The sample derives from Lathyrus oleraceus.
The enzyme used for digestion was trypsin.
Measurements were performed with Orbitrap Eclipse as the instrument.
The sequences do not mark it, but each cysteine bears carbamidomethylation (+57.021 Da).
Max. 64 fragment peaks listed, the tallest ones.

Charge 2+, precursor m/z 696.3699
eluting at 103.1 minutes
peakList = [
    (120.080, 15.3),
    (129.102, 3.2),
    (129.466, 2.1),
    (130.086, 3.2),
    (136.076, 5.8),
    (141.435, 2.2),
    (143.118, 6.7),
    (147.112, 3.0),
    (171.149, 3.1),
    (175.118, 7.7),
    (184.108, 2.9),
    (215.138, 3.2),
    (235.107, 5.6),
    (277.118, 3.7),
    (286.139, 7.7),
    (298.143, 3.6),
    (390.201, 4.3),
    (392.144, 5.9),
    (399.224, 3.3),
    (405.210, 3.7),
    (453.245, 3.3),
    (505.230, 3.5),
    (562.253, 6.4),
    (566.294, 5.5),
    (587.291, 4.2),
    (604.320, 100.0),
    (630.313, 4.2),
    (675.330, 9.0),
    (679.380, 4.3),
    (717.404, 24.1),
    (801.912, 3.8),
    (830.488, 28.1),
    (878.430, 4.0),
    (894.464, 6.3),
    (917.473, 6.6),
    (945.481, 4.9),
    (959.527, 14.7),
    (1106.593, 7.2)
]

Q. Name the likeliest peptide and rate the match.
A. GLDFELIPFGAGR
Posterior probability: 99%

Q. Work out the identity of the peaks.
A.
ion	m/z
y1	175.118
y6	604.320
y7	717.404
y8	830.488
y9	959.527
y10	1106.593
b3	286.139
b5	562.253
b6	675.330
y6-NH3	587.291
a2	143.118
int. FE	277.118
int. FEL	390.201
int. DFE	392.144
int. LDFE	505.230
immonium F	120.080

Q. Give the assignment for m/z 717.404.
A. m/z 717.404 is y7: the last 7 residues (IPFGAGR), charge 1+.

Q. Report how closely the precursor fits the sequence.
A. The expected m/z is 696.3695, making the error +0.5 ppm.

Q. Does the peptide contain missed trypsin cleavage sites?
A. Missed sites: 0.